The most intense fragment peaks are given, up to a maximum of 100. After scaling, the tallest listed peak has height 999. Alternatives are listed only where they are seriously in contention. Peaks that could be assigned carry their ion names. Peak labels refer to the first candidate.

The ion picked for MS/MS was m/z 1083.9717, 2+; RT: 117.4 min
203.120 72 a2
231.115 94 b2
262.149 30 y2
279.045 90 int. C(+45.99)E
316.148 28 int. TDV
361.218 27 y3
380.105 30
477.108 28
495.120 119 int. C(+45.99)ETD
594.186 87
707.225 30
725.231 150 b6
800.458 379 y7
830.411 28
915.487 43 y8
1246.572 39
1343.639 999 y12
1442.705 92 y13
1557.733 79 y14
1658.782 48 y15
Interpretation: MVC(+45.99)ETDVPSEDDPTQLVSR
How sure: confident
Mods: methylthio (MMTS) blocking on C3
Intensity explained: 90%
Bonds covered: 9 of 18
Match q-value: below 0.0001
From protein: DNA-directed RNA polymerase II subunit RPB1 (RPO21, P04050)
Protein's organism: Saccharomyces cerevisiae
Observed mass: 2165.929 Da
Residues whose order the peaks leave open: M1-V2, C3-E4, P8-D11, P13-L16, S18-R19

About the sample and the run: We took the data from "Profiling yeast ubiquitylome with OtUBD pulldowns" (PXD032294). This sample is of Saccharomyces cerevisiae origin. The sample: material: whole cell lysate, affinity pulldown eluate; medium: YPD; time: mid-exponential phase. Protease for the digest: trypsin. The spectra were recorded on Q Exactive.